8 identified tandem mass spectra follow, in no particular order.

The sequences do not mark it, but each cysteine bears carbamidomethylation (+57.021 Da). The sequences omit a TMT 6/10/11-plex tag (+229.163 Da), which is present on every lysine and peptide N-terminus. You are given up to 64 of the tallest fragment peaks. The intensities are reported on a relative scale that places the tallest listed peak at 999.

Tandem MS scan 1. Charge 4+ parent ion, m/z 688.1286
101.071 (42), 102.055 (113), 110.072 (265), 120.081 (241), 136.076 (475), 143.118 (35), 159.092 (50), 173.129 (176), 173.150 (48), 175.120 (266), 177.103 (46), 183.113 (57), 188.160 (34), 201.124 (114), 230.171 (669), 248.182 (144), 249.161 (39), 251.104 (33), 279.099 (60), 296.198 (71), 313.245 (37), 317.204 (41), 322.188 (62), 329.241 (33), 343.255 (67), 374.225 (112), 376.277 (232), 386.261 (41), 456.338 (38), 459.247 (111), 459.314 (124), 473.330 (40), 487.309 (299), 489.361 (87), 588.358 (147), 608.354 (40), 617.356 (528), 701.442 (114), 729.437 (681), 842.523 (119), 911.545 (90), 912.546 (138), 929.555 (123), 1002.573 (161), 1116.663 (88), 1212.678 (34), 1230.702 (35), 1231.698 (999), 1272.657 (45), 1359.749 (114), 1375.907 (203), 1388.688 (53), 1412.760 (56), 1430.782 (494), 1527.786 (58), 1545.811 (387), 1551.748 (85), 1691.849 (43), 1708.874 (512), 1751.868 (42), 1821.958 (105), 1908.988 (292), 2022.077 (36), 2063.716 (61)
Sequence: SGIEILSLYDAENLGKEHFR
Match confidence: 99%
Fragment assignments:
101.071 42 ?
102.055 113 imm. E
110.072 265 imm. H
120.081 241 imm. F
136.076 475 imm. Y
143.118 35 ?
159.092 50 ?
173.129 176 ?
173.150 48 ?
175.120 266 y(1)+
177.103 46 ?
183.113 57 ?
188.160 34 ?
201.124 114 ?
230.171 669 whole tag
248.182 144 ?
249.161 39 ?
251.104 33 ?
279.099 60 ?
296.198 71 ?
313.245 37 ?
317.204 41 b(1)+
322.188 62 y(2)+
329.241 33 ?
343.255 67 ?
374.225 112 b(2)+
376.277 232 ?
386.261 41 ?
456.338 38 ?
459.247 111 y(3)+
459.314 124 a(3)+
473.330 40 ?
487.309 299 b(3)+
489.361 87 ?
588.358 147 ?
608.354 40 ?
617.356 528 ?
701.442 114 a(5)+
729.437 681 b(5)+
842.523 119 b(6)+
911.545 90 b(7)-H2O+
912.546 138 ?
929.555 123 b(7)+
1002.573 161 y(6)+
1116.663 88 ?
1212.678 34 y(8)-NH3+
1230.702 35 ?
1231.698 999 ?
1272.657 45 ?
1359.749 114 ?
1375.907 203 ?
1388.688 53 ?
1412.760 56 y(10)-NH3+
1430.782 494 ?
1527.786 58 y(11)-NH3+
1545.811 387 ?
1551.748 85 ?
1691.849 43 ?
1708.874 512 ?
1751.868 42 ?
1821.958 105 ?
1908.988 292 ?
2022.077 36 ?
2063.716 61 ?

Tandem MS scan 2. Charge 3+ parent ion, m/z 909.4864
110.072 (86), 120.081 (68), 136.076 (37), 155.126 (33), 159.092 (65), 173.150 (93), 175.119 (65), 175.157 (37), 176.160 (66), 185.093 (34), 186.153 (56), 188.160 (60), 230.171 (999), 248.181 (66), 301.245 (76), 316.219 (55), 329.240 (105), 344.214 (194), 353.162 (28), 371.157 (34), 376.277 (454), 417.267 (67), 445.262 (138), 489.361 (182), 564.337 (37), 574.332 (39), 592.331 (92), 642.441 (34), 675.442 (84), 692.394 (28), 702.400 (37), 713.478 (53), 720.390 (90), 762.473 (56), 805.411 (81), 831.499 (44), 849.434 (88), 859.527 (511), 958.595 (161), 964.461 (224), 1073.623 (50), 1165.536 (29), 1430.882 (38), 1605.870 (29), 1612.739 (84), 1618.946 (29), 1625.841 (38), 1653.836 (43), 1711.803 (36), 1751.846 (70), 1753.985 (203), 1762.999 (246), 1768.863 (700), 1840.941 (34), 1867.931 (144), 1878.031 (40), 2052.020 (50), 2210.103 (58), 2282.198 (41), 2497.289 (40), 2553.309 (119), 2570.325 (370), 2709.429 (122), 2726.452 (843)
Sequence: NTFQEDGSGMKDVPSWLK
Match confidence: 99%
Fragment assignments:
110.072 86 ?
120.081 68 imm. F
136.076 37 ?
155.126 33 ?
159.092 65 imm. W
173.150 93 ?
175.119 65 ?
175.157 37 ?
176.160 66 ?
185.093 34 internal PS
186.153 56 ?
188.160 60 ?
230.171 999 whole tag
248.181 66 ?
301.245 76 ?
316.219 55 a(1)+
329.240 105 ?
344.214 194 b(1)+
353.162 28 ?
371.157 34 ?
376.277 454 y(1)+
417.267 67 a(2)+
445.262 138 b(2)+
489.361 182 y(2)+
564.337 37 a(3)+
574.332 39 ?
592.331 92 b(3)+
642.441 34 ?
675.442 84 y(3)+
692.394 28 a(4)+
702.400 37 ?
713.478 53 ?
720.390 90 b(4)+
762.473 56 y(4)+
805.411 81 ?
831.499 44 ?
849.434 88 b(5)+
859.527 511 y(5)+
958.595 161 y(6)+
964.461 224 b(6)+
1073.623 50 y(7)+
1165.536 29 b(9)+
1430.882 38 y(8)+
1605.870 29 ?
1612.739 84 ?
1618.946 29 y(10)+
1625.841 38 a(11)+
1653.836 43 b(11)+
1711.803 36 ?
1751.846 70 b(12)-NH3+
1753.985 203 ?
1762.999 246 y(12)+
1768.863 700 b(12)+
1840.941 34 ?
1867.931 144 b(13)+
1878.031 40 y(13)+
2052.020 50 b(15)+
2210.103 58 ?
2282.198 41 y(16)+
2497.289 40 ?
2553.309 119 ?
2570.325 370 ?
2709.429 122 ?
2726.452 843 prec+

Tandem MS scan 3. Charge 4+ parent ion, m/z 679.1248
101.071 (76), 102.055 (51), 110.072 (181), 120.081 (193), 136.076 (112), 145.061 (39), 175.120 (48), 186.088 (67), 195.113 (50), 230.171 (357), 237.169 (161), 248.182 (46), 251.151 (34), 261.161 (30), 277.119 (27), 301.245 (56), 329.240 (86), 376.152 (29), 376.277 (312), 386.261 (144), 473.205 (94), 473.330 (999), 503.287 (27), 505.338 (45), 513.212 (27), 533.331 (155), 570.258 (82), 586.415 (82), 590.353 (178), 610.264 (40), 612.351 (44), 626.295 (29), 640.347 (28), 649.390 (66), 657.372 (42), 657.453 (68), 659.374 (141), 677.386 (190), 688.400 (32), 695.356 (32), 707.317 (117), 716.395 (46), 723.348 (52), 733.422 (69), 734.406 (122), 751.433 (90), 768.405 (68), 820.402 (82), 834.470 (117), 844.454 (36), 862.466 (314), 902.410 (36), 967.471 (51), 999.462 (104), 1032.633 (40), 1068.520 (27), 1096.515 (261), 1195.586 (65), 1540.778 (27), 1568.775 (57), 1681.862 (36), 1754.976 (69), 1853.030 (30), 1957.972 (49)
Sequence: VGFGSGQPPPYDHLFEVALPK
Match confidence: 99%
Fragment assignments:
101.071 76 imm. Q
102.055 51 imm. E
110.072 181 imm. H
120.081 193 imm. F
136.076 112 imm. Y
145.061 39 internal GS
175.120 48 ?
186.088 67 internal GQ
195.113 50 internal PP
230.171 357 whole tag
237.169 161 y(2)++
248.182 46 ?
251.151 34 internal HL
261.161 30 internal LF
277.119 27 internal FE
301.245 56 a(1)+
329.240 86 b(1)+
376.152 29 internal PYD
376.277 312 y(1)+
386.261 144 b(2)+
473.205 94 internal PPYD
473.330 999 y(2)+
503.287 27 ?
505.338 45 a(3)+
513.212 27 internal PYDH
533.331 155 b(3)+
570.258 82 internal PPPYD
586.415 82 y(3)+
590.353 178 b(4)+
610.264 40 internal PPYDH
612.351 44 ?
626.295 29 internal PYDHL
640.347 28 ?
649.390 66 a(5)+
657.372 42 ?
657.453 68 y(4)+
659.374 141 b(5)-H2O+
677.386 190 b(5)+
688.400 32 ?
695.356 32 ?
707.317 117 internal PPPYDH
716.395 46 b(6)-H2O+
723.348 52 internal PPYDHL
733.422 69 ?
734.406 122 b(6)+
751.433 90 ?
768.405 68 ?
820.402 82 ?
834.470 117 a(7)+
844.454 36 b(7)-H2O+
862.466 314 b(7)+
902.410 36 ?
967.471 51 ?
999.462 104 ?
1032.633 40 y(7)+
1068.520 27 ?
1096.515 261 ?
1195.586 65 ?
1540.778 27 a(13)+
1568.775 57 b(13)+
1681.862 36 b(14)+
1754.976 69 y(13)+
1853.030 30 ?
1957.972 49 b(16)+

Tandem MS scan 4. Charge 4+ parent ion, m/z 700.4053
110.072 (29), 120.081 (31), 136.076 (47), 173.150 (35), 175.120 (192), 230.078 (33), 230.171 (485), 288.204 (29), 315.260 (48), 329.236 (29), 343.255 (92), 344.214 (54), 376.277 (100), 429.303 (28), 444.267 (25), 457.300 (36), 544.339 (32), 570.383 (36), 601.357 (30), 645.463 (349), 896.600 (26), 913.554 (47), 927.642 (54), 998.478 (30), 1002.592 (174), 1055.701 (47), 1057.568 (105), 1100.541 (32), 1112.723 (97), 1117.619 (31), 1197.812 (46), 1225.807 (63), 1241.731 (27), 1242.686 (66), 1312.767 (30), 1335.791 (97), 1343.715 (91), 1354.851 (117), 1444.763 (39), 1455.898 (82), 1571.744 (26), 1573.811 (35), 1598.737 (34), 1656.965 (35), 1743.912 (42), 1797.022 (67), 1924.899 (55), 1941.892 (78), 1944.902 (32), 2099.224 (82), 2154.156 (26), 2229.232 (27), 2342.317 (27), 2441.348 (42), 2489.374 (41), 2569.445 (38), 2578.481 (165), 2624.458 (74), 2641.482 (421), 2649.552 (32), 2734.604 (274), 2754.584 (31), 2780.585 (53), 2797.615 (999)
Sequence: NILKQGIETPEDQNDLRK
Match confidence: 99%
Fragment assignments:
110.072 29 ?
120.081 31 ?
136.076 47 ?
173.150 35 ?
175.120 192 ?
230.078 33 ?
230.171 485 whole tag
288.204 29 ?
315.260 48 ?
329.236 29 ?
343.255 92 ?
344.214 54 b(1)+
376.277 100 y(1)+
429.303 28 a(2)+
444.267 25 ?
457.300 36 b(2)+
544.339 32 ?
570.383 36 b(3)+
601.357 30 ?
645.463 349 y(3)+
896.600 26 ?
913.554 47 ?
927.642 54 b(4)+
998.478 30 ?
1002.592 174 y(6)+
1055.701 47 b(5)+
1057.568 105 ?
1100.541 32 ?
1112.723 97 b(6)+
1117.619 31 y(7)+
1197.812 46 a(7)+
1225.807 63 b(7)+
1241.731 27 ?
1242.686 66 ?
1312.767 30 ?
1335.791 97 ?
1343.715 91 y(9)+
1354.851 117 b(8)+
1444.763 39 y(10)+
1455.898 82 b(9)+
1571.744 26 ?
1573.811 35 y(11)+
1598.737 34 ?
1656.965 35 ?
1743.912 42 y(13)+
1797.022 67 b(12)+
1924.899 55 ?
1941.892 78 ?
1944.902 32 ?
2099.224 82 ?
2154.156 26 b(15)+
2229.232 27 y(15)+
2342.317 27 y(16)+
2441.348 42 ?
2489.374 41 ?
2569.445 38 ?
2578.481 165 ?
2624.458 74 ?
2641.482 421 ?
2649.552 32 ?
2734.604 274 ?
2754.584 31 ?
2780.585 53 ?
2797.615 999 ?

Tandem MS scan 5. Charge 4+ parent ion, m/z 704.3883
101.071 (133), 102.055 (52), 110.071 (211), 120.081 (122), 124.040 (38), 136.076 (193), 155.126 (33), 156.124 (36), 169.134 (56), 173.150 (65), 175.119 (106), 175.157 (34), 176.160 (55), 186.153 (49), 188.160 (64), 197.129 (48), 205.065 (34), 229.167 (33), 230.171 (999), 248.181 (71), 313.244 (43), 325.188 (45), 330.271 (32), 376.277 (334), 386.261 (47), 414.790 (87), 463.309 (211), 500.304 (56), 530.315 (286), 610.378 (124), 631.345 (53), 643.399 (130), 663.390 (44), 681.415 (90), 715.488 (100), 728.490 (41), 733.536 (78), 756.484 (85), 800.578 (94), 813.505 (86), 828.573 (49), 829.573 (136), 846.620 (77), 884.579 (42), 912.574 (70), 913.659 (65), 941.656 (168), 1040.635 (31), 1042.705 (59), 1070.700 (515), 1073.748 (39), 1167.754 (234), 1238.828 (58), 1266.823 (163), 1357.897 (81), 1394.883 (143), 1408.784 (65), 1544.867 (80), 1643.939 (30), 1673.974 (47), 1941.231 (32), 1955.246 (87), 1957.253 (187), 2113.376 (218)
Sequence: KQLIEPVQYDEQGM(+15.99)AFSK
Match confidence: 99%
Fragment assignments:
101.071 133 imm. Q
102.055 52 imm. E
110.071 211 ?
120.081 122 imm. F
124.040 38 ?
136.076 193 imm. Y
155.126 33 ?
156.124 36 ?
169.134 56 ?
173.150 65 ?
175.119 106 ?
175.157 34 ?
176.160 55 ?
186.153 49 ?
188.160 64 ?
197.129 48 ?
205.065 34 ?
229.167 33 ?
230.171 999 whole tag
248.181 71 ?
313.244 43 ?
325.188 45 internal PVQ
330.271 32 ?
376.277 334 y(1)+
386.261 47 ?
414.790 87 b(3)++
463.309 211 y(2)+
500.304 56 ?
530.315 286 ?
610.378 124 y(3)+
631.345 53 ?
643.399 130 ?
663.390 44 ?
681.415 90 y(4)+
715.488 100 b(2)+
728.490 41 ?
733.536 78 ?
756.484 85 ?
800.578 94 a(3)+
813.505 86 ?
828.573 49 b(3)+
829.573 136 ?
846.620 77 ?
884.579 42 ?
912.574 70 ?
913.659 65 a(4)+
941.656 168 b(4)+
1040.635 31 ?
1042.705 59 a(5)+
1070.700 515 b(5)+
1073.748 39 ?
1167.754 234 b(6)+
1238.828 58 a(7)+
1266.823 163 b(7)+
1357.897 81 ?
1394.883 143 b(8)+
1408.784 65 ?
1544.867 80 ?
1643.939 30 ?
1673.974 47 ?
1941.231 32 ?
1955.246 87 ?
1957.253 187 ?
2113.376 218 ?

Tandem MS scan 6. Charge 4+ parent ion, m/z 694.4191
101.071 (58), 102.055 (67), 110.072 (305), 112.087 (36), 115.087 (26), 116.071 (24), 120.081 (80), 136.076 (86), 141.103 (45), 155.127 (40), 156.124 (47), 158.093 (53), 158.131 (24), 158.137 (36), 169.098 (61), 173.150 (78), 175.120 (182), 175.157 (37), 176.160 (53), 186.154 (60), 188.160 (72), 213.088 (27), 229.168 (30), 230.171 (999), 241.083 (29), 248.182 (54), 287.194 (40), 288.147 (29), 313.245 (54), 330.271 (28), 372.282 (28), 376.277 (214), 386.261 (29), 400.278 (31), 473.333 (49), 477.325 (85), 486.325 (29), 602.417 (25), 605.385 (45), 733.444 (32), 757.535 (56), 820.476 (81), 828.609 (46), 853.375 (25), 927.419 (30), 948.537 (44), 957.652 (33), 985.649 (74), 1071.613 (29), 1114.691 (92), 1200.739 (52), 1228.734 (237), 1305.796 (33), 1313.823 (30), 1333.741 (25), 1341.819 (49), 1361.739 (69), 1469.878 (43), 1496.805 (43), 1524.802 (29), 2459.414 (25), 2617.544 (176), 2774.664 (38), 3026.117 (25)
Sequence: GLKVEENIQKQSQQTK
Match confidence: 99%
Fragment assignments:
101.071 58 imm. Q
102.055 67 imm. E
110.072 305 ?
112.087 36 ?
115.087 26 ?
116.071 24 ?
120.081 80 ?
136.076 86 ?
141.103 45 ?
155.127 40 ?
156.124 47 ?
158.093 53 ?
158.131 24 ?
158.137 36 ?
169.098 61 ?
173.150 78 ?
175.120 182 ?
175.157 37 ?
176.160 53 ?
186.154 60 ?
188.160 72 ?
213.088 27 ?
229.168 30 ?
230.171 999 whole tag
241.083 29 ?
248.182 54 ?
287.194 40 b(1)+
288.147 29 ?
313.245 54 ?
330.271 28 ?
372.282 28 a(2)+
376.277 214 y(1)+
386.261 29 ?
400.278 31 b(2)+
473.333 49 ?
477.325 85 y(2)+
486.325 29 ?
602.417 25 ?
605.385 45 y(3)+
733.444 32 y(4)+
757.535 56 b(3)+
820.476 81 y(5)+
828.609 46 ?
853.375 25 ?
927.419 30 ?
948.537 44 y(6)+
957.652 33 a(5)+
985.649 74 b(5)+
1071.613 29 ?
1114.691 92 b(6)+
1200.739 52 a(7)+
1228.734 237 b(7)+
1305.796 33 y(7)+
1313.823 30 a(8)+
1333.741 25 ?
1341.819 49 b(8)+
1361.739 69 ?
1469.878 43 b(9)+
1496.805 43 ?
1524.802 29 ?
2459.414 25 ?
2617.544 176 ?
2774.664 38 prec+
3026.117 25 ?

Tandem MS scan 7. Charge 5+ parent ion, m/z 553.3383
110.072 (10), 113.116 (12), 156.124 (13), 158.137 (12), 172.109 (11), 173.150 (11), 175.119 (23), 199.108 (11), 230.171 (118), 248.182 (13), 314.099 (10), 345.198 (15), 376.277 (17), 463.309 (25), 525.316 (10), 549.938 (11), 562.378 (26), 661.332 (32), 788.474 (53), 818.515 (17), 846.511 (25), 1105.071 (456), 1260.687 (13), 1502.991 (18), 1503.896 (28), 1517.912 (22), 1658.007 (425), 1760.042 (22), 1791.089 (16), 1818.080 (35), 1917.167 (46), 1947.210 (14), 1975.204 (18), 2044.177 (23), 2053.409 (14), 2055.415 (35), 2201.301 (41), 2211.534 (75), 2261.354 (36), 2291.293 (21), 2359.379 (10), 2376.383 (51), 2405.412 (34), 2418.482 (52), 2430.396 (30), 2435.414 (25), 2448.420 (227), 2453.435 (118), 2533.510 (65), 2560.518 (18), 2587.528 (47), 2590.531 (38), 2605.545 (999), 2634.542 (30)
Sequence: DSGKPSTEKKPEVSK
Match confidence: 90%
Fragment assignments:
110.072 10 ?
113.116 12 ?
156.124 13 ?
158.137 12 ?
172.109 11 ?
173.150 11 ?
175.119 23 ?
199.108 11 ?
230.171 118 whole tag
248.182 13 ?
314.099 10 ?
345.198 15 b(1)+
376.277 17 y(1)+
463.309 25 y(2)+
525.316 10 ?
549.938 11 prec-NH3^5
562.378 26 y(3)+
661.332 32 ?
788.474 53 y(5)+
818.515 17 a(4)+
846.511 25 b(4)+
1105.071 456 ?
1260.687 13 b(8)+
1502.991 18 y(7)+
1503.896 28 ?
1517.912 22 ?
1658.007 425 ?
1760.042 22 ?
1791.089 16 ?
1818.080 35 ?
1917.167 46 y(11)+
1947.210 14 a(10)+
1975.204 18 b(10)+
2044.177 23 ?
2053.409 14 ?
2055.415 35 ?
2201.301 41 b(12)+
2211.534 75 ?
2261.354 36 ?
2291.293 21 ?
2359.379 10 ?
2376.383 51 ?
2405.412 34 ?
2418.482 52 y(14)+
2430.396 30 ?
2435.414 25 ?
2448.420 227 ?
2453.435 118 ?
2533.510 65 ?
2560.518 18 ?
2587.528 47 ?
2590.531 38 ?
2605.545 999 ?
2634.542 30 ?

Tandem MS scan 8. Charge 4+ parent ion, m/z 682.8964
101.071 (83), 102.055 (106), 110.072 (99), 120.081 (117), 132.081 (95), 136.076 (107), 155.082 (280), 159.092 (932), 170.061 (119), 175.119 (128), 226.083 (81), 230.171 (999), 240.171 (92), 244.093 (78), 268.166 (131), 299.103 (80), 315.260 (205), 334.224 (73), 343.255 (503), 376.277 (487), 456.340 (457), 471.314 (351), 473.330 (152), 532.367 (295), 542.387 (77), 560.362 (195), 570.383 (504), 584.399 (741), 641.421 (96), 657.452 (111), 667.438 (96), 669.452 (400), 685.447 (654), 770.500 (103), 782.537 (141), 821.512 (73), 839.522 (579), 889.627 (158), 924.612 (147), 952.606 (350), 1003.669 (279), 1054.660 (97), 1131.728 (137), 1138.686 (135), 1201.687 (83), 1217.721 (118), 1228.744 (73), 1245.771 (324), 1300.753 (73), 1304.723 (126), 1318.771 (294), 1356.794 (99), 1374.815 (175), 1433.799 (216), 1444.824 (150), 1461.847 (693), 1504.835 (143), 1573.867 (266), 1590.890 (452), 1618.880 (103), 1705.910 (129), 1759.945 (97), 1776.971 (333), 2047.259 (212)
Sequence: IIQTPGLWESENQNKGVK
Match confidence: 99%
Fragment assignments:
101.071 83 imm. Q
102.055 106 imm. E
110.072 99 ?
120.081 117 ?
132.081 95 ?
136.076 107 ?
155.082 280 internal PG
159.092 932 imm. W
170.061 119 ?
175.119 128 ?
226.083 81 internal EN-H2O
230.171 999 whole tag
240.171 92 ?
244.093 78 internal EN
268.166 131 internal PGL
299.103 80 ?
315.260 205 a(1)+
334.224 73 ?
343.255 503 b(1)+
376.277 487 y(1)+
456.340 457 b(2)+
471.314 351 ?
473.330 152 ?
532.367 295 y(3)+
542.387 77 ?
560.362 195 ?
570.383 504 ?
584.399 741 b(3)+
641.421 96 ?
657.452 111 a(4)+
667.438 96 b(4)-H2O+
669.452 400 ?
685.447 654 b(4)+
770.500 103 ?
782.537 141 ?
821.512 73 b(6)-H2O+
839.522 579 b(6)+
889.627 158 y(4)+
924.612 147 a(7)+
952.606 350 b(7)+
1003.669 279 y(5)+
1054.660 97 ?
1131.728 137 y(6)+
1138.686 135 b(8)+
1201.687 83 ?
1217.721 118 ?
1228.744 73 y(7)-NH3+
1245.771 324 y(7)+
1300.753 73 ?
1304.723 126 ?
1318.771 294 ?
1356.794 99 y(8)-H2O+
1374.815 175 y(8)+
1433.799 216 ?
1444.824 150 y(9)-NH3+
1461.847 693 y(9)+
1504.835 143 ?
1573.867 266 y(10)-NH3+
1590.890 452 y(10)+
1618.880 103 ?
1705.910 129 ?
1759.945 97 y(11)-NH3+
1776.971 333 y(11)+
2047.259 212 ?

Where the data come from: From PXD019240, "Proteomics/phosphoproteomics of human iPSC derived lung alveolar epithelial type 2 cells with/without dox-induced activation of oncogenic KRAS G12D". The biological source of the sample is Homo sapiens. Enzyme: trypsin. MS instrument: Q Exactive HF-X. Peaks come from MaxQuant's processed lists, in which most multiply charged fragments are given as 1+.